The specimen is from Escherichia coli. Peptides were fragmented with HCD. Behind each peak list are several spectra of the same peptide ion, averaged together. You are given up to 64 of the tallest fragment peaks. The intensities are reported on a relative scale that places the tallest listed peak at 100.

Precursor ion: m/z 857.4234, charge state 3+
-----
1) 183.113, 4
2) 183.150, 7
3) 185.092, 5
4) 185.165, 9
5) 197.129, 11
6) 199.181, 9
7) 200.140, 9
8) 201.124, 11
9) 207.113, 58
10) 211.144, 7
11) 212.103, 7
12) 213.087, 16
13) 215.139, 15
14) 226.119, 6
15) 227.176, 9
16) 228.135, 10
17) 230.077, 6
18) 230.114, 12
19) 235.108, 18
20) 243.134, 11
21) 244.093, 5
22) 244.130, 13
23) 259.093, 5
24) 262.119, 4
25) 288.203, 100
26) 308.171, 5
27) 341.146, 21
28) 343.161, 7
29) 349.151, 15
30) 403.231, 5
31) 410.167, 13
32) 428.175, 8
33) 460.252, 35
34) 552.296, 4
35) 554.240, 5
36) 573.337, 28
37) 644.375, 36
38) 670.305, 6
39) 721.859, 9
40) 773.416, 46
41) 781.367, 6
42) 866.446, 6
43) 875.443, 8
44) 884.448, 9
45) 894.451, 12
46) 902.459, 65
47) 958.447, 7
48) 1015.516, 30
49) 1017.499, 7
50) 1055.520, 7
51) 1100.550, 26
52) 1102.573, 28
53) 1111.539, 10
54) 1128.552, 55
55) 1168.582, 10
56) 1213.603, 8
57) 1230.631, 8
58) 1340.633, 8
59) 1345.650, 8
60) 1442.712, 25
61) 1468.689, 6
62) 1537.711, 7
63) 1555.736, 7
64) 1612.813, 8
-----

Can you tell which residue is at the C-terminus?
Arginine, i.e. R.

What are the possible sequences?
SFNLDLMHGLPDQSLEEALGDLR, 99%

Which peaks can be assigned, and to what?
internal-SL-H2O 183.113, internal-LP-CO 183.150, internal-PD-CO 185.092, internal-NL-CO 200.140, internal-SL 201.124, a2 207.113, internal-LP 211.144, internal-PD 213.087, internal-LE-CO 215.139, internal-NL 228.135, b2 235.108, internal-LE 243.134, internal-DQ 244.093, internal-EE 259.093, internal-FN 262.119, y2 288.203, internal-HGL 308.171, internal-PDQ 341.146, internal-NLD 343.161, b3 349.151, y3 403.231, internal-PDQS 428.175, y4 460.252, y5 573.337, y6 644.375, internal-PDQSLE 670.305, y13²⁺ 721.859, y7 773.416, y16²⁺ 875.443, y8-H2O 884.448, y8 902.459, b8 958.447, a10 1100.550, y10 1102.573, b10 1128.552, y21²⁺ 1168.582, y11-NH3 1213.603, y11 1230.631, b12 1340.633, y12 1345.650, y13 1442.712, b13 1468.689, b14-H2O 1537.711, y15 1612.813

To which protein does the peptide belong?
Heme chaperone HemW (hemW, P52062), residues 159 to 181.

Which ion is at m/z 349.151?
The signal at m/z 349.151 is annotated b3: the first 3 residues (SFN), charge 1+.

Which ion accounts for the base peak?
The peak at m/z 288.203 is assigned to y2, which represents the last 2 residues (LR), charge 1+.